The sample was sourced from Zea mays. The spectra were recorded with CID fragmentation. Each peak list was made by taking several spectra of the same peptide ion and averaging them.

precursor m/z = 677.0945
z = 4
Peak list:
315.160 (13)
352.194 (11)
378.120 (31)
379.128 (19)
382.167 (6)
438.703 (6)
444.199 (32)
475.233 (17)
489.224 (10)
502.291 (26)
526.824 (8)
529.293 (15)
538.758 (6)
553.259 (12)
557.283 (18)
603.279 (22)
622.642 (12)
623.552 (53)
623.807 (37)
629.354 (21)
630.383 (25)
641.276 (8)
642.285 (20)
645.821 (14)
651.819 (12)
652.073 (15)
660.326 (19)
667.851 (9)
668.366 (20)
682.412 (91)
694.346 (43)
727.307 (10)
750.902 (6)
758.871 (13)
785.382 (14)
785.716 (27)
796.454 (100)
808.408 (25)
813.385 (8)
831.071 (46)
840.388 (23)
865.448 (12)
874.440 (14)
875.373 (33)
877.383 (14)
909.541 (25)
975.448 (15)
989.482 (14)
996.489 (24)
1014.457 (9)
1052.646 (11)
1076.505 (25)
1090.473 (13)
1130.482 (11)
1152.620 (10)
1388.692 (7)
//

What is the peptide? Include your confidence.
TLHC[+57.0215]SQIHIDLPTLSDEDKDVIR (confidence 0.99)

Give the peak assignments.
352.19 b3+, 489.22 b8++, 502.29 y4+, 538.76 y9++, 603.28 b10++, 622.64 y16+++, 623.55 y21++++, 623.81 y21++++ isotope, 630.38 y5+, 645.82 y11++, 651.82 y22++++, 652.07 y22++++ isotope, 694.35 y12++, 727.31 b6+, 750.90 y13++, 758.87 b13++, 785.38 y20+++, 785.72 y20+++ isotope, 808.41 y14++, 831.07 y21+++, 840.39 b7+, 874.44 y7+, 989.48 y8+, 1076.51 y9+